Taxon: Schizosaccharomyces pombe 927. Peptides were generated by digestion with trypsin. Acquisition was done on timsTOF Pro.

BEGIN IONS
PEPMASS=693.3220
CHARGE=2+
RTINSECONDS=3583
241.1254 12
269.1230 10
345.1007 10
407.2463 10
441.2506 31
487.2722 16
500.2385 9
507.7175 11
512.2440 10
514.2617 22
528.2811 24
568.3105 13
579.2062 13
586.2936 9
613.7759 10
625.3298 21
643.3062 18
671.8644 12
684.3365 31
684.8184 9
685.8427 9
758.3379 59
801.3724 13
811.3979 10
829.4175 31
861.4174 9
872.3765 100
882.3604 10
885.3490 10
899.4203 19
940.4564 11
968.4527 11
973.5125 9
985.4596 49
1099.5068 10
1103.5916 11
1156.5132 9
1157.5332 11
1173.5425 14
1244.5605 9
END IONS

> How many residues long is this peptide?
13 residues long.

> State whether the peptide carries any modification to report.
No.

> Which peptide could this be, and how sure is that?
1. AASGNINDDSFFK	confident, 99%

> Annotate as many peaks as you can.
b4-H2O at 269.1230, NDD internal at 345.1007, y3 at 441.2506, b6 at 514.2617, y4 at 528.2811, y11-NH3++ at 613.7759, y5 at 643.3062, y6 at 758.3379, y7 at 872.3765, y8 at 985.4596, y9 at 1099.5068, y10 at 1156.5132

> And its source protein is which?
Zuotin (zuo1, Q9Y7I8), residues 133 to 145.

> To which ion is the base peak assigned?
That's y7 at m/z 872.3765, in other words the last 7 residues (NDDSFFK), charge 1+.

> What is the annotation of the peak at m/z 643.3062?
It is y5 at m/z 643.3062: the last 5 residues (DSFFK), charge 1+.